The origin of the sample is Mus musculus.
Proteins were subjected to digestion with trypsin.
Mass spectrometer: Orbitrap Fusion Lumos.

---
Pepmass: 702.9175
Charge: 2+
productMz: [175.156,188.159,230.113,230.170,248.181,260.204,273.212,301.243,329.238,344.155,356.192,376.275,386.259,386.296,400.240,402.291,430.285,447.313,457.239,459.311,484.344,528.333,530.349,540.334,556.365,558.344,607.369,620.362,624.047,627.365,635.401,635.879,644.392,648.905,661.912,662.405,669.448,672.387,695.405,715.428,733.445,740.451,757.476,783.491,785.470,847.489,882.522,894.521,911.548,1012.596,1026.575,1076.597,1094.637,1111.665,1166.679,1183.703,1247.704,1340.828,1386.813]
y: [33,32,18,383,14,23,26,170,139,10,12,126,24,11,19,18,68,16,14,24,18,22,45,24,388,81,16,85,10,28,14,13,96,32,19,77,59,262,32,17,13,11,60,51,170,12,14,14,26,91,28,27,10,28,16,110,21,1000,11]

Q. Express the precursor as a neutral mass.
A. 1403.820 Da. Working: subtract the proton mass 1.00728 from the m/z, then multiply by 2.

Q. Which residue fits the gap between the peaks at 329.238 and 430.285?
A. gap=101.047; residue=threonine (T); residue mass=101.048

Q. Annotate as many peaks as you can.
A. 376.275 y1, 620.362 y3, 733.445 y4, 847.489 y5, 1076.597 y7, 329.238 b1, 430.285 b2, 558.344 b3, 672.387 b4, 785.470 b5, 882.522 b6, 459.311 y2-CH4SO, 556.365 y3-CH4SO, 669.448 y4-CH4SO, 783.491 y5-CH4SO, 911.548 y6-CH4SO, 1012.596 y7-CH4SO, 540.334 b3-H2O, 301.243 a1, 402.291 a2, 530.349 a3, 644.392 a4, 757.476 a5, 344.155 int TQN, 356.192 int QNL, 457.239 int TQNL, 230.170 intact tag

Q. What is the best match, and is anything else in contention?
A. [TMT6plex]-VTQNLPM[Oxidation]K[TMT6plex]
Certainty: 99%

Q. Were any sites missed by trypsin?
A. Zero missed sites.

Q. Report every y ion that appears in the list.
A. y1, y3, y4, y5 and y7.

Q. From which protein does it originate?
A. Heterogeneous nuclear ribonucleoprotein U-like protein 2 (Hnrnpul2, Q00PI9), residues 296 to 303.

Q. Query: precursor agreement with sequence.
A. From the calculated m/z, 702.9179, an error of -0.5 ppm follows.